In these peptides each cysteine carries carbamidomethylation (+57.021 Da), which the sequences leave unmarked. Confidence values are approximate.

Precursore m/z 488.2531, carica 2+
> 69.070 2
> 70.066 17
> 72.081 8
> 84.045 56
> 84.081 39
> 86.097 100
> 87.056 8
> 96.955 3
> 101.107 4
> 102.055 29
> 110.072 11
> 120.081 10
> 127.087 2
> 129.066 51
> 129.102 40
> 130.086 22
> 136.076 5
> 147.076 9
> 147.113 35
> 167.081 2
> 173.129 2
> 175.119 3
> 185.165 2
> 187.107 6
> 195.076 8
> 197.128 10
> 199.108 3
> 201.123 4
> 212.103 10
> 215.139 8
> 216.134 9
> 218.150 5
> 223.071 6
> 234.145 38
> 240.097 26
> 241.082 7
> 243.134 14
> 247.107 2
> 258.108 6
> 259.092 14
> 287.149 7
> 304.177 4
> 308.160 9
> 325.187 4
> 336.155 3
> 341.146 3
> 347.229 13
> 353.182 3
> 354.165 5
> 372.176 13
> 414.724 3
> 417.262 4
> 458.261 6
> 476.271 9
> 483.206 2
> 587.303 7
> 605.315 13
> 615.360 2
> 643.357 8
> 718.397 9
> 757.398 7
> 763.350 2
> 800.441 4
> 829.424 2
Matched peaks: y1 +K (147.11), y2 +S (234.15), y3 +L (347.23), y4 +E (476.27), y5 +E (605.32), y6 +I (718.40), b2 +EQ (258.11), y1-H2O (129.10), y1-NH3 (130.09), y2-H2O (216.13), y4-H2O (458.26), y5-H2O (587.30), y7-NH3 (829.42), y7-H2O^2+ (414.72), b2-H2O (240.10), b2-NH3 (241.08), b3-H2O (353.18), b3-NH3 (354.17), b4-NH3 (483.21), a1 (102.06), internal-LS-CO (173.13), internal-LS (201.12), internal-IE-CO (215.14), internal-IE (243.13), internal-EE (259.09), internal-IEE (372.18), Imm-E-H2O (84.05), Imm-K-NH3 (84.08), Imm-L/I (86.10), Imm-K (101.11)
Matches:
1) EQIEELSK: 95%
Error: -0.4 ppm; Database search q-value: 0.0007; Neutral mass: 974.492 Da; Residues whose order the peaks leave open: E1-Q2

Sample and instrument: Protein cleavage by trypsin. These are HCD spectra.